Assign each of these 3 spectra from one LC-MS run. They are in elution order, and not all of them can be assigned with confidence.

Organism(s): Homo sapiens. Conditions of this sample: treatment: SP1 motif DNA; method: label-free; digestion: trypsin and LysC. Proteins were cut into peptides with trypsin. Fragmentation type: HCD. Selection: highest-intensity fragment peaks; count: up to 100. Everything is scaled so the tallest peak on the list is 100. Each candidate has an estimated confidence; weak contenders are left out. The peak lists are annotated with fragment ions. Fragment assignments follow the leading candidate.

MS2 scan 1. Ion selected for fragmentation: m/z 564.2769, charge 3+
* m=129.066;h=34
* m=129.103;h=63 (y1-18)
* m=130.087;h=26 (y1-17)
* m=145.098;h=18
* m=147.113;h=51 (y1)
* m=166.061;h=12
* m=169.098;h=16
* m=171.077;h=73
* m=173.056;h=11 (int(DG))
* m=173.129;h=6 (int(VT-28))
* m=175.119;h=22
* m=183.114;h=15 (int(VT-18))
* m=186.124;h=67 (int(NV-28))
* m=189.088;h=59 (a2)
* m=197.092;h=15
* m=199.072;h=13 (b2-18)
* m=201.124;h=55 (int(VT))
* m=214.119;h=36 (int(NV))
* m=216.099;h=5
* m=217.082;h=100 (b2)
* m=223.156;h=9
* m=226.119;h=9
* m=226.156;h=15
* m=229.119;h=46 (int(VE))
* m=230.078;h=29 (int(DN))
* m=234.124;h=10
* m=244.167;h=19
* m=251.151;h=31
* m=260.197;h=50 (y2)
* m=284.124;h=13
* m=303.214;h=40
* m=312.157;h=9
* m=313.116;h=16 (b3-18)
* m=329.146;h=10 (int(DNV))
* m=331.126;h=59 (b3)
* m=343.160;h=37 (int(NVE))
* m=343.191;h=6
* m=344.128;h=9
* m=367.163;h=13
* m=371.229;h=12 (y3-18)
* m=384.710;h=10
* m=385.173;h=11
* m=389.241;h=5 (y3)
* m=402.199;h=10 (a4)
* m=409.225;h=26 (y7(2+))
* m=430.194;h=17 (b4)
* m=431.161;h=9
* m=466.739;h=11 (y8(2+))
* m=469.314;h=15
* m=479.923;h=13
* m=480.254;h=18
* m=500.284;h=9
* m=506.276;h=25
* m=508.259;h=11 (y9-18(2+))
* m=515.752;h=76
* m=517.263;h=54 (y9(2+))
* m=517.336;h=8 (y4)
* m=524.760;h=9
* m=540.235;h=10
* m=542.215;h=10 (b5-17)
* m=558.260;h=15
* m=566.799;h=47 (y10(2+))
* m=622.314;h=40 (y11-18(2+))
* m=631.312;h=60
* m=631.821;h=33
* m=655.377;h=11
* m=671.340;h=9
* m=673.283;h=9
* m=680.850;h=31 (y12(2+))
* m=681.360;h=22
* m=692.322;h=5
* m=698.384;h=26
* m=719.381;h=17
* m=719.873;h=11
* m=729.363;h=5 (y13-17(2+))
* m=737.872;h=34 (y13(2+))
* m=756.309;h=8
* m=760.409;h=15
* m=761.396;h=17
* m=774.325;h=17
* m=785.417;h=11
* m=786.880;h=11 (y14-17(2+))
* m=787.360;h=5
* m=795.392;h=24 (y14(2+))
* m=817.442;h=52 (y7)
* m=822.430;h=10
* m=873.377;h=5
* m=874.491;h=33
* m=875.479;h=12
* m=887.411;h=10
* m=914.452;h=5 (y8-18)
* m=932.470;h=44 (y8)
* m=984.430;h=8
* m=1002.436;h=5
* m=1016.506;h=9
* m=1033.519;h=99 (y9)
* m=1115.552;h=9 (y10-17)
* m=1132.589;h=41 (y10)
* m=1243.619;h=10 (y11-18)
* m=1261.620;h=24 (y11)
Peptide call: TDNVEVTDGENKEIK (high)
Calculated mass: 1689.8057 Da; Cleavages seen: 12 of 14; Observed mass: 1689.809 Da

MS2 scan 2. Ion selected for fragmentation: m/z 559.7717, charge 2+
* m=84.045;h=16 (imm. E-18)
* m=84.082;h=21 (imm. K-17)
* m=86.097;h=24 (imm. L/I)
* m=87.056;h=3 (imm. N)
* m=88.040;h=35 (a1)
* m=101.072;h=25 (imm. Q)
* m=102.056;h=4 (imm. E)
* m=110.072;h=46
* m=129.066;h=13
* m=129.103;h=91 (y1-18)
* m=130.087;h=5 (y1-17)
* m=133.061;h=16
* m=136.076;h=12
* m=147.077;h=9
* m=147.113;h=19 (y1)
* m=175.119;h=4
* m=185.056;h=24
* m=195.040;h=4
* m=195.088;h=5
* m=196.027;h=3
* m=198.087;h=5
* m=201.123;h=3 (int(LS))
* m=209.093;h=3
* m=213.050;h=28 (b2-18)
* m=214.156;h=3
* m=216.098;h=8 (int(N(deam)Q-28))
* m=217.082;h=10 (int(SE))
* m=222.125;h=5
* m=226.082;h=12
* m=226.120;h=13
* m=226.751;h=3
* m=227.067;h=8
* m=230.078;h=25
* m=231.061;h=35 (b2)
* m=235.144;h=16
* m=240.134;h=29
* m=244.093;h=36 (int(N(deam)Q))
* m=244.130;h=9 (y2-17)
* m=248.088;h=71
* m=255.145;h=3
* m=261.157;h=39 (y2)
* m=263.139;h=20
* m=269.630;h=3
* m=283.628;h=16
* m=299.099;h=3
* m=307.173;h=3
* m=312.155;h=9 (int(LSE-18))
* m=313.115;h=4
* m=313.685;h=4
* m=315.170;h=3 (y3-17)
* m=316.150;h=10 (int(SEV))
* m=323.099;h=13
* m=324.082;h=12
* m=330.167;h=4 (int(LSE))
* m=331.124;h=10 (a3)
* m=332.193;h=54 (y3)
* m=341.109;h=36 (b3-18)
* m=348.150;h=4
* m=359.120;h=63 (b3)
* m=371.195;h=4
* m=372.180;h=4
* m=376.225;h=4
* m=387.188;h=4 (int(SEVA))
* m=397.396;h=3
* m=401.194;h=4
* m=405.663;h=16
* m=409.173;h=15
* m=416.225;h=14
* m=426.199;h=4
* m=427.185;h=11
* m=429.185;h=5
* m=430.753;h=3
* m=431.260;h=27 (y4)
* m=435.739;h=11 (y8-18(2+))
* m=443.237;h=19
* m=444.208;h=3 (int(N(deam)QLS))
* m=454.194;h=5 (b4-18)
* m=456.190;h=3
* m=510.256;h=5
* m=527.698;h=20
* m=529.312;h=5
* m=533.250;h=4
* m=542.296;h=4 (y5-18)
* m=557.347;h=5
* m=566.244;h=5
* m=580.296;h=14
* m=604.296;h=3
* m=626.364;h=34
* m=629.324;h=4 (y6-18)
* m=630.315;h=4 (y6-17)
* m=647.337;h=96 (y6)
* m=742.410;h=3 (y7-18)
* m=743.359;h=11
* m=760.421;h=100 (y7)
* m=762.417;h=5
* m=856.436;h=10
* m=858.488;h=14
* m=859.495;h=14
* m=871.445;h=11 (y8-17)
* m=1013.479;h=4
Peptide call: DN(deam)QLSEVANK (medium); alternatively DNQ(deam)LSEVANK (very low)
Observed mass: 1117.529 Da
Probably co-isolated: HGSFHEDEDPIGSPR, 3+, precursor 560.59. Ions: 175.12 y1, 195.09 b2, 416.23 y4, 429.19 b4, 529.31 y5, 566.24 b5, 626.36 y6

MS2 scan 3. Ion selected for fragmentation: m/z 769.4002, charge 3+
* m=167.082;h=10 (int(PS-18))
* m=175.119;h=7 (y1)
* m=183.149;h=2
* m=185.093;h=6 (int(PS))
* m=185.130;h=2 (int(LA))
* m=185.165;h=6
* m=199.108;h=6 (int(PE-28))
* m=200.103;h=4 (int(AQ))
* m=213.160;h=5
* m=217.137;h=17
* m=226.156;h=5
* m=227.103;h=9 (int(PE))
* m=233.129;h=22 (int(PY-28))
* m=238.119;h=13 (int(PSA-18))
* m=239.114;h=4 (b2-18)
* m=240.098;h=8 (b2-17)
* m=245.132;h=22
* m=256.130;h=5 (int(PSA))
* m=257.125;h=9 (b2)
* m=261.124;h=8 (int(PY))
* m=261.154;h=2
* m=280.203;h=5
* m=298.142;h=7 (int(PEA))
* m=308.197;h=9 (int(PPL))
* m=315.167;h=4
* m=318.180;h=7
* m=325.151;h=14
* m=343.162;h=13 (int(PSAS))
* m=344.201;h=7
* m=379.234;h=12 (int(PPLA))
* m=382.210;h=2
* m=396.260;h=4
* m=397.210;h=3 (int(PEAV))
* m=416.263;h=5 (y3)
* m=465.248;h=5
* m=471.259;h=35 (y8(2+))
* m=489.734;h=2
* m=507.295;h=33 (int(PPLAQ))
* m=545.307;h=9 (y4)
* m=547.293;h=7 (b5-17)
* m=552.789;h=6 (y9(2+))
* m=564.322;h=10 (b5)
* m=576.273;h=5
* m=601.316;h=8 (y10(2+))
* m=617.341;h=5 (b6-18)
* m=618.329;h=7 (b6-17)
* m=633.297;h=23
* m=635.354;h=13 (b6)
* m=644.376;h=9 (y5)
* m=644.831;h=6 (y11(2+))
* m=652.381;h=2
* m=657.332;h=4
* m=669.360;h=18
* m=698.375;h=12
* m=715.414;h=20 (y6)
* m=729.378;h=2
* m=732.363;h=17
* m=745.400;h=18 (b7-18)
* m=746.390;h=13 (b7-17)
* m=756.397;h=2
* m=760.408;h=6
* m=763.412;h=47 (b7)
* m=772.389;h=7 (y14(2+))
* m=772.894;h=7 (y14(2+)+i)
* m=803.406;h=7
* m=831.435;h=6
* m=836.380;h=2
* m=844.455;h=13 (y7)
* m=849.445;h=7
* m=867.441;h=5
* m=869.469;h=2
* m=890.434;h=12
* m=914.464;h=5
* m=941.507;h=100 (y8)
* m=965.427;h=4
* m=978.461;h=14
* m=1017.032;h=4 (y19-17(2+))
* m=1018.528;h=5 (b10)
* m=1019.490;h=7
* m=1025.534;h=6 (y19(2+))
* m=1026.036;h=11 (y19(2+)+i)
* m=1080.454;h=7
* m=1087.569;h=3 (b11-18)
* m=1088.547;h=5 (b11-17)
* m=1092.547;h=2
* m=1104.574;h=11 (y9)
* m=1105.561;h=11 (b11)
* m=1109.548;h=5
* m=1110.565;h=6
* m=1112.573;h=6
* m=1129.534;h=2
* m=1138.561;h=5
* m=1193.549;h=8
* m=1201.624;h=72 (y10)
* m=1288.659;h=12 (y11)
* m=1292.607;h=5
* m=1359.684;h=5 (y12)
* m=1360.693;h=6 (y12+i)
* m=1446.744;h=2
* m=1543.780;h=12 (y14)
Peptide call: QQPPLAQPSASPYPEAVELQR (high)
Calculated mass: 2305.1703 Da; Cleavages seen: 15 of 20; Observed mass: 2305.179 Da